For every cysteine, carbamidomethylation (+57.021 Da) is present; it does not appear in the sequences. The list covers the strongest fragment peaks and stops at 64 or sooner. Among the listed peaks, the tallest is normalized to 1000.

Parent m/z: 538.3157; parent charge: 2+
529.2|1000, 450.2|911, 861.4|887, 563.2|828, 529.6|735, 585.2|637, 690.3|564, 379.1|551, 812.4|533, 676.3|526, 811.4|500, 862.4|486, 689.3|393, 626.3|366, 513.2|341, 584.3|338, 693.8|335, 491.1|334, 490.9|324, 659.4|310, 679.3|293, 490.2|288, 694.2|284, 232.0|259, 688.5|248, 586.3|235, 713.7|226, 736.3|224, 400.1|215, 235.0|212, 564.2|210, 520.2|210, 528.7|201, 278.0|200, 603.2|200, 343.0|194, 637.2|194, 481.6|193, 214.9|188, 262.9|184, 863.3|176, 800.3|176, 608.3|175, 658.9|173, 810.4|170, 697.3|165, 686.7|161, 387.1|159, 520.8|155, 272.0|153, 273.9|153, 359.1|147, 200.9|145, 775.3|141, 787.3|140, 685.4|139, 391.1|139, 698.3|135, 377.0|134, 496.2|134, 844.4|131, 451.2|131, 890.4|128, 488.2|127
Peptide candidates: {"LASQLLAFGR": "99%"}
PTMs: none
Mass error: -1.6 ppm
Precursor neutral mass: 1074.617 Da
Order not shown by the fragments: L1-S3, G9-R10
Marked peaks:
y2: 232.0
b3: 272.0
y3: 379.1
b4: 400.1
y4: 450.2
y4 isotope: 451.2
b5-NH3: 496.2
b5: 513.2
prec-H2O++: 529.2
y5: 563.2
y5 isotope: 564.2
b6-H2O: 608.3
b6: 626.3
y6: 676.3
b7-H2O: 679.3
b7: 697.3
y7-NH3: 787.3
b8: 844.4

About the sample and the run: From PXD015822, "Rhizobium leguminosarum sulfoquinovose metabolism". The sample was obtained from Rhizobium cf. leguminosarum. Recorded for this sample: material: whole cell lysate; treatment: sulfoquinovose. The proteins had been digested by trypsin. Peptides were fragmented with CID and the spectra were recorded on LTQ Orbitrap Elite. The fragment scans are low resolution (about ±0.5 m/z).